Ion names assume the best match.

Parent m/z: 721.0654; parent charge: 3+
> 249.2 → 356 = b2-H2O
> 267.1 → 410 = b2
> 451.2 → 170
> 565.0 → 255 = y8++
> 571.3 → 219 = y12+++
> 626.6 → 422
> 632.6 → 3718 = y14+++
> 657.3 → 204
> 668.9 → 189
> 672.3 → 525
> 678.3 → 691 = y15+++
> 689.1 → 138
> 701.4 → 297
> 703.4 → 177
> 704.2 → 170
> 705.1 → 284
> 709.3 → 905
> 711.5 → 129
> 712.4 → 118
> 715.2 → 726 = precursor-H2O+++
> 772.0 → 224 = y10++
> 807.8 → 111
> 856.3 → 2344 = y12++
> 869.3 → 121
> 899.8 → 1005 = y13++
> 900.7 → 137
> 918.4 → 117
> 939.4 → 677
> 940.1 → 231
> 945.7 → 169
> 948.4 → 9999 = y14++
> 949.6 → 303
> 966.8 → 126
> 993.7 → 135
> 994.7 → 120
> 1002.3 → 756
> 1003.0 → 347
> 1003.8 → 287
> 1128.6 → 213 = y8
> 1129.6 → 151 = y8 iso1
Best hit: [+42.0106]-SHPSPAGK[+229.1629]PSNSK[+229.1629]NPR
Confidence: confident, 99%
Molecular formula: C87[13C]8H155N27[15N]2O28
Precursor mass error: -2.9 ppm
Bond coverage: 6 of 15

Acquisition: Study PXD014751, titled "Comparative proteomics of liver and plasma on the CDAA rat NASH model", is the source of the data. The material is from Rattus norvegicus. Sample conditions: strain: Han Wistar (RjHan:WI); time: 12 weeks on diet; diet: CDAA and CSAA animals mixed in one TMT plex. The proteins had been digested by trypsin. The mass spectrometer used was Orbitrap Fusion Lumos, with CID as the fragmentation method. The fragment scans are low resolution (about ±0.5 m/z).